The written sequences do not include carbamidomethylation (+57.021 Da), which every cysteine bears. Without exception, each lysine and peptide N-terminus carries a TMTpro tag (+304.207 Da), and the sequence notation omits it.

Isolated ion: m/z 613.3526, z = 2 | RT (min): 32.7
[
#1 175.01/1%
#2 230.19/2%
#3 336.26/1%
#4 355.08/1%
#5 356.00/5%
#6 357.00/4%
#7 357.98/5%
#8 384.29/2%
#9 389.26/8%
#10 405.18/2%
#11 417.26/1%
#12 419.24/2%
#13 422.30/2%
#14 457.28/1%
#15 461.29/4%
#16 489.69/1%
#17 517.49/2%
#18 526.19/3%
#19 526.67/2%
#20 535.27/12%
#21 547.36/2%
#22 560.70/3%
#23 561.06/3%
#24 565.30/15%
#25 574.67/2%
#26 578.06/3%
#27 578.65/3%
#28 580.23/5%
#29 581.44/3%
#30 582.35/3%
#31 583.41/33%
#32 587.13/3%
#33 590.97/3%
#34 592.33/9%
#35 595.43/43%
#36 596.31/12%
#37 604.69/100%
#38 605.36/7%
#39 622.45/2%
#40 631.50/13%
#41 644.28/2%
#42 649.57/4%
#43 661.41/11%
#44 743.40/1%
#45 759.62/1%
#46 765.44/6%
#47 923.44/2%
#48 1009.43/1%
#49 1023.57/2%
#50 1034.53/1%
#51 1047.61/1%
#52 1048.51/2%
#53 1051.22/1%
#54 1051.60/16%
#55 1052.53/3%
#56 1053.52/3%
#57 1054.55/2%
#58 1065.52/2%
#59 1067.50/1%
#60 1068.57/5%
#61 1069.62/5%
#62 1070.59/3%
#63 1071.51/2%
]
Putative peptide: RAEVYQR
Confidence: 70%
Other contenders: nothing close
Measured neutral mass: 1224.691 Da
Peak labels: 461.29 = b(1), 547.36 = y(4)-H2O, 565.30 = y(4), 604.69 = prec-H2O 2+, 661.41 = b(3), 765.44 = y(6), 1023.57 = a(6), 1051.60 = b(6), 1052.53 = b(6) isotope

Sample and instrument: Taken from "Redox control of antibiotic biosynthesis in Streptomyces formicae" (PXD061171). The specimen is from Streptomyces formicae. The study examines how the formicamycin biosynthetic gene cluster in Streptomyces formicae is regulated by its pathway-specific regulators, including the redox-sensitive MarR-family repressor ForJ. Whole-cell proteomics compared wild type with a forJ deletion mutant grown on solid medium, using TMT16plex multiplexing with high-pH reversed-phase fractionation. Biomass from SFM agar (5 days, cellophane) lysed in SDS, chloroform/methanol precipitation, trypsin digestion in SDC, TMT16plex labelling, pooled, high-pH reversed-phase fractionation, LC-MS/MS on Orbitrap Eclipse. The protein sample was treated with trypsin for digestion. These are CID spectra acquired on Orbitrap Eclipse. Expect fragment mass errors of up to 0.5 m/z.